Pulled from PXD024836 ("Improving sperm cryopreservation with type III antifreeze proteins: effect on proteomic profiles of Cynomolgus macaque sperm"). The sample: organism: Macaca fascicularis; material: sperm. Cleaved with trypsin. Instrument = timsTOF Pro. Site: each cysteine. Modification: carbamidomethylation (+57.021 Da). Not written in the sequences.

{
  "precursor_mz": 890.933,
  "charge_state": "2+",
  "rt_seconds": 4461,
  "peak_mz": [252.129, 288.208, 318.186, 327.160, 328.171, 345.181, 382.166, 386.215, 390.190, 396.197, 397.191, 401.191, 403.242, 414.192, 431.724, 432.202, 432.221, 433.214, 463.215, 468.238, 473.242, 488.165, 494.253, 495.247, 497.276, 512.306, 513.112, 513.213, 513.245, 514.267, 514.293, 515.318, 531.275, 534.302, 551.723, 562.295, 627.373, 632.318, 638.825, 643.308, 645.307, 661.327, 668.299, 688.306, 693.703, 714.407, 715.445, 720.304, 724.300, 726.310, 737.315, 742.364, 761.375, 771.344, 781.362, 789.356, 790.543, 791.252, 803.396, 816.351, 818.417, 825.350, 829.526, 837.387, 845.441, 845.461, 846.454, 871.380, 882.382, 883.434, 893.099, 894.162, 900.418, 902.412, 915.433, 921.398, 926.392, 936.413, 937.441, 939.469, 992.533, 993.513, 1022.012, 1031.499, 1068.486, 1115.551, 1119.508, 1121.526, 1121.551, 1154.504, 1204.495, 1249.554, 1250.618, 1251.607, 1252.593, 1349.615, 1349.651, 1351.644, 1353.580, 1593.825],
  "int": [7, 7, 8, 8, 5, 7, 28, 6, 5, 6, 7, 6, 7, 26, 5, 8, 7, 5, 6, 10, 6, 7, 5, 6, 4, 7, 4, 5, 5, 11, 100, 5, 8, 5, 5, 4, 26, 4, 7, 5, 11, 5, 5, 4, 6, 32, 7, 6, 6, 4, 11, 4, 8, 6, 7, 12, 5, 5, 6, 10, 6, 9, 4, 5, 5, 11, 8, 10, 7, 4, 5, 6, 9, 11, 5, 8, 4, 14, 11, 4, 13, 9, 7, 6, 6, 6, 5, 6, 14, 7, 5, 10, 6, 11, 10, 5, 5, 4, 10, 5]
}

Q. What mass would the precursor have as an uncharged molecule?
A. M = (m/z − 1.00728) × 2 = 1779.851 Da.

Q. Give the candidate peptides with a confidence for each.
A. SGSLSVEEFMSLPELR (prob. 99%)

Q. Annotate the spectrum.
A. 288.21 y2 | 327.16 b4-H2O | 345.18 b4 | 414.19 b5-H2O | 432.20 b5 | 497.28 y4-NH3 | 514.29 y4 | 531.28 b6 | 627.37 y5 | 714.41 y6 | 771.34 b8-H2O | 789.36 b8 | 845.46 y7 | 936.41 b9 | 992.53 y8 | 1121.55 y9 | 1154.50 b11 | 1249.55 b12-H2O | 1250.62 y10 | 1349.65 y11

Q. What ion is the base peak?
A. It is y4 at m/z 514.293: the last 4 residues (PELR), charge 1+.